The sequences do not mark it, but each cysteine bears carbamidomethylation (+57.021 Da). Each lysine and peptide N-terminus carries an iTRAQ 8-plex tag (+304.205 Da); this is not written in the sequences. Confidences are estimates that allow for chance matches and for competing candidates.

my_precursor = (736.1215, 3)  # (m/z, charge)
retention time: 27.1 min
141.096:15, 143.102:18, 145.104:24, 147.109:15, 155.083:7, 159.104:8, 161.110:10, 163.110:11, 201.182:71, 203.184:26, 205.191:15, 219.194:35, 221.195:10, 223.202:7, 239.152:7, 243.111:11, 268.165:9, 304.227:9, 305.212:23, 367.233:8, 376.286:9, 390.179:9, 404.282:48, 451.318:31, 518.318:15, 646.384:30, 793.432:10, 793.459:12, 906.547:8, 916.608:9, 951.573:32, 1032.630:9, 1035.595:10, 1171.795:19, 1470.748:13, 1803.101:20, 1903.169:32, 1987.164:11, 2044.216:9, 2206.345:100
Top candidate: VNQFIEVRPGIVVK [high, 99%]
Chemical formula: C88[13C]14H172N26[15N]2O25; Theoretical neutral mass: 2205.3459 Da; Precursor error: -1.5 ppm; Intensity explained: 33%; Bonds covered: 8 of 13; Measured neutral mass: 2205.343 Da; Residues the ladder does not order: V7-R8, P9-V13
Assigned peaks: 268.165 internal PGI | 305.212 intact tag | 367.233 internal PGIV | 376.286 a1 | 390.179 internal NQF | 404.282 b1 | 451.318 y1 | 518.318 b2 | 646.384 b3 | 793.459 b4 | 906.547 b5 | 916.608 y6 | 1035.595 b6 | 1171.795 y8 | 1803.101 y13

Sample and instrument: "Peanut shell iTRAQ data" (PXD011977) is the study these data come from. The sample derives from Arachis hypogaea. Sample details: run type: fraction series; material: shell; extract: high-pH reversed-phase peptide fraction; itraq channels: mixed treatment conditions. The enzyme used for digestion was trypsin. Measurements were performed with TripleTOF 5600 as the instrument.